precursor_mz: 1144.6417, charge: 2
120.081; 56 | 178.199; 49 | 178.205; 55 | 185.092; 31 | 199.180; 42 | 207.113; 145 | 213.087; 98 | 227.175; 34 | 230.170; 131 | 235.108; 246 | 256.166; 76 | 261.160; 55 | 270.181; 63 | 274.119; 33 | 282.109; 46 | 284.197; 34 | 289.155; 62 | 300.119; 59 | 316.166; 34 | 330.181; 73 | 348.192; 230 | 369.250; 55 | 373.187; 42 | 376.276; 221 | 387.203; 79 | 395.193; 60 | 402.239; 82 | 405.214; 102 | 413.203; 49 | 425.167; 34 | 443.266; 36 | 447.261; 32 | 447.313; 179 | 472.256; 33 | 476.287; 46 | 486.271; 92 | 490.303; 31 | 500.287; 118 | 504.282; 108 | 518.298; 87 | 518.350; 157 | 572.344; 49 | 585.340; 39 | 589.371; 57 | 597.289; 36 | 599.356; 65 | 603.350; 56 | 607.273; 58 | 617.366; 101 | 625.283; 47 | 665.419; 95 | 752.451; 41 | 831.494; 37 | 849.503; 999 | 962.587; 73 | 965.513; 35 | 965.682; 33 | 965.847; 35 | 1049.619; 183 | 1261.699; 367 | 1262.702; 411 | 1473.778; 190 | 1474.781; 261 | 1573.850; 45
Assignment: SFLIGVVVPDPDSLPSFAAK[TMT6plex]
How sure: 99%
Lower-ranked matches: none close
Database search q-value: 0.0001; Protein's organism: Mus musculus; Order not shown by the fragments: S1-F2, I4-G5, P9-D10, P11-D12
Labelled peaks: y_1 (376.276); y_2 (447.313); y_3 (518.350); y_4 (665.419); y_5 (752.451); y_6 (849.503); y_7 (962.587); y_8 (1049.619); y_10 (1261.699); y_12 (1473.778); b_2 (235.108); b_3 (348.192); b_5 (518.298); b_6 (617.366); y_6-H2O (831.494); b_3-H2O (330.181); b_4-H2O (443.266); b_5-H2O (500.287); b_6-H2O (599.356); a_2 (207.113); a_5 (490.303); a_6 (589.371); int. PS (185.092); int. LI-CO (199.180); int. PD (213.087); int. LI (227.175); int. GVV (256.166); int. FL (261.160); int. IGV (270.181); int. PDS-H2O (282.109); int. LIG (284.197); int. PDS (300.119); int. IGVV (369.250); int. PDSL (413.203); int. PDPD (425.167); int. PDSLPS (597.289); int. PDPDSL (625.283); immonium F (120.081); intact tag (230.170); y_10 isotope (1262.702); y_12 isotope (1474.781)

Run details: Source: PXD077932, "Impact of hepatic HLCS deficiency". Biological source: Mus musculus. Conditions of this sample: run type: fraction series; material: liver; genotype: Hlcs floxed; time: 24 h fasted; tmt mix: eGFP-injected control and iCre-injected Hlcs liver knockout; fraction: 10. The digestion used trypsin. Acquired on Orbitrap Fusion Lumos with HCD.